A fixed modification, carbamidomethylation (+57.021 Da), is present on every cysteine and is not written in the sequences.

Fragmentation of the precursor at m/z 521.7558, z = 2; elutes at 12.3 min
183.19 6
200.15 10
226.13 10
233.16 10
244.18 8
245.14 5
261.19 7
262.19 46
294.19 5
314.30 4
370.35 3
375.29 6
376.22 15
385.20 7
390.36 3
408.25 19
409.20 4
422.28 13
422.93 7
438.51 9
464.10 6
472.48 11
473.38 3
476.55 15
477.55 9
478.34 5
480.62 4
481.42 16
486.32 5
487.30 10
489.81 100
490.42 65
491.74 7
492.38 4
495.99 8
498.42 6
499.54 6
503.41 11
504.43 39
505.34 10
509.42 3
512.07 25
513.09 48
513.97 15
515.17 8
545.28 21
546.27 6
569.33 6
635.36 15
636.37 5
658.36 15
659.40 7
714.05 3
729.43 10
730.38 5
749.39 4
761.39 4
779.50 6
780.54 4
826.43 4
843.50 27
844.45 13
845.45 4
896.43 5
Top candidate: AQNALHNM[Oxidation]K
How sure: almost certain, 99%
Mods: oxidation on M8 | Molecular formula: C42H71N15O14S | Monoisotopic mass: 1041.5026 Da | Precursor mass error: -5.3 ppm | Intensity explained: 33% | Bond coverage: 8 of 8 | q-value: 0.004 | Observed mass: 1041.497 Da | Order not fixed by the main ion series: none
Peak labels:
- 294.19: y2
- 408.25: y3
- 545.28: y4
- 658.36: y5
- 729.43: y6
- 843.50: y7
- 422.28: y7^2
- 486.32: y8^2
- 200.15: b2
- 314.30: b3
- 385.20: b4
- 498.42: b5
- 635.36: b6
- 749.39: b7
- 896.43: b8
- 826.43: y7-NH3
- 183.19: b2-NH3
- 513.09: precursor-H2O^2
- 409.20: y3 isotope
- 546.27: y4 isotope
- 636.37: b6 isotope
- 659.40: y5 isotope
- 730.38: y6 isotope
- 844.45: y7 isotope

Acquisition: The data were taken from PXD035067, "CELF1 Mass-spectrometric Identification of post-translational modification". The sample is from Homo sapiens. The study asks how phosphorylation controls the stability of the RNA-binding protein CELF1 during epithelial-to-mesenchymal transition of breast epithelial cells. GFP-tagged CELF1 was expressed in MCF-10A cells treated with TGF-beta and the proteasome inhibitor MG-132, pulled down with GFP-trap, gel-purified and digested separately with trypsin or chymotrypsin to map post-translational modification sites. Experimental condition: strain: MCF-10A; material: cells, GFP-CELF1 immunoprecipitate gel band; genotype: overexpression of GFP-tagged wild-type CELF1; extract: trypsin digest. Protease: trypsin. Data were collected with CID fragmentation on Orbitrap Fusion Lumos. Fragment m/z values are accurate only to about 0.5.